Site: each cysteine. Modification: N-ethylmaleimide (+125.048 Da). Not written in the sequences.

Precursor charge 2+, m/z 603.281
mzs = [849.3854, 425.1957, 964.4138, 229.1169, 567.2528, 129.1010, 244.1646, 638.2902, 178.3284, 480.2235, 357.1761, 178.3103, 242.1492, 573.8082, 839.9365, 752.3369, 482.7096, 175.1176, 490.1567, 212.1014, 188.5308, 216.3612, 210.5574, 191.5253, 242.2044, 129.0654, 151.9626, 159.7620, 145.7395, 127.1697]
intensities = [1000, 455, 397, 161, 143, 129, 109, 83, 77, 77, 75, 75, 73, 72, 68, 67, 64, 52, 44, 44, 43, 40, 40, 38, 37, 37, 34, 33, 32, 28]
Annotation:
ion	m/z
b2+	129.0654
y1+	175.1176
internal-PN	212.1014
internal-ID	229.1169
b3+	242.1492
b4+	357.1761
y8++	425.1957
y4+	480.2235
y9++	482.7096
y5+	567.2528
y6+	638.2902
y7+	752.3369
y8+	849.3854
y9+	964.4138
Proposed peptides:
#1 GAIDPNASSMSR [99%]
Theoretical neutral mass: 1204.5506 Da
Explained intensity: 75%
Residues whose order the peaks leave open: G1-A2, S9-S11

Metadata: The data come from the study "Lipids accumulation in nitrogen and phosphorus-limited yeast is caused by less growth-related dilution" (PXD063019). Species in the dataset: Yarrowia lipolytica and Rhodotorula toruloides. Sample conditions: strain: IFO0880; material: cells; method: label-free data-dependent acquisition, Orbitrap Fusion Lumos. Digest: trypsin. Fragmentation type: HCD.